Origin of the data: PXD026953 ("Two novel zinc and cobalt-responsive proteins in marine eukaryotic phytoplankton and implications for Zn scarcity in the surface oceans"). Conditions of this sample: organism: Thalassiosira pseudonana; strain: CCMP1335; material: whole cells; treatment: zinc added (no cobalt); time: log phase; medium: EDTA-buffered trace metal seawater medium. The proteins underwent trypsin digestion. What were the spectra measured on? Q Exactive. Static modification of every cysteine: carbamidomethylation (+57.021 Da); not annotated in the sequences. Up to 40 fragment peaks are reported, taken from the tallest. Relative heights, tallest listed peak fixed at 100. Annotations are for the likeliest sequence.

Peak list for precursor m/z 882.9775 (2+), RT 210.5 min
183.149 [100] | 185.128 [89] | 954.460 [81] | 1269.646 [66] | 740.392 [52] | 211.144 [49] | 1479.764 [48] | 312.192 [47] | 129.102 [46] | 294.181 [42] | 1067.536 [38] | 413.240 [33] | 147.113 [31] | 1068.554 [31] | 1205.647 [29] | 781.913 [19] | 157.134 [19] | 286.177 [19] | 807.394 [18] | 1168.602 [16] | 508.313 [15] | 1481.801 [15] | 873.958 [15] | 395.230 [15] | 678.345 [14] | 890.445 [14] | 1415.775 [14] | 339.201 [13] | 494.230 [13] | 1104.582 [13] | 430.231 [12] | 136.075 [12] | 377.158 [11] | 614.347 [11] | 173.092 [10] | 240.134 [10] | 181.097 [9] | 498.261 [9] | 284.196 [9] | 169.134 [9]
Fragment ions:
* 147.113 = y1 +K
* 494.230 = y4 +M(+15.99)AE
* 678.345 = y6 +AI
* 807.394 = y7 +E
* 954.460 = y8 +F
* 1067.536 = y9 +L
* 1168.602 = y10 +T
* 1269.646 = y11 +T
* 1479.764 = y13 +PI
* 740.392 = y13++
* 185.128 = b2 +IA
* 286.177 = b3 +T
* 129.102 = y1-H2O
* 430.231 = y4-CH4SO
* 614.347 = y6-CH4SO
* 1205.647 = y11-CH4SO
* 1415.775 = y13-CH4SO
* 781.913 = y14-H2O++
* 157.134 = a2
* 873.958 = parent-H2O++
* 173.092 = internal-AT
* 183.149 = internal-PI-CO
* 211.144 = internal-PI
* 294.181 = internal-TPI-H2O
* 312.192 = internal-TPI
* 413.240 = internal-TPIT
Best candidate: IATPITTLFEAIM(+15.99)AEK
Probability correct: 99%
PTMs: oxidation on M13; Mass error: +1.4 ppm; Matched intensity: 83%; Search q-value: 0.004